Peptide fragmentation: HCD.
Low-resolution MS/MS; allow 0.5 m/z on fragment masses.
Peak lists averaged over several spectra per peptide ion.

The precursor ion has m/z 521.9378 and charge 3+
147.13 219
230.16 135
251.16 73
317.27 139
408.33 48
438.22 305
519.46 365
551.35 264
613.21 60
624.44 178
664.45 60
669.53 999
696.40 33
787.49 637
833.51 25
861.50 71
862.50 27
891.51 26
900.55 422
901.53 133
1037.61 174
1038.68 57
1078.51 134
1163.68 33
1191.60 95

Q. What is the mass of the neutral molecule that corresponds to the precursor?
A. By the relation M = (m/z − 1.00728) × 3, M is 1562.792 Da.

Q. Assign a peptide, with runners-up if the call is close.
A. LLDGGAHIYFC[+57.0215]GLK [0.99]

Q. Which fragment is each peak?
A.
m/z 147.13: y(1)
m/z 230.16: y(4)-H2O^2
m/z 317.27: y(3)
m/z 408.33: y(11)^3
m/z 438.22: b(5)-H2O
m/z 519.46: y(8)^2
m/z 624.44: y(5)
m/z 664.45: b(7)
m/z 669.53: y(12)^2
m/z 787.49: y(6)
m/z 900.55: y(7)
m/z 901.53: y(7)+i
m/z 1037.61: y(8)
m/z 1038.68: y(8)+i

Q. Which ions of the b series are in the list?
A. b7.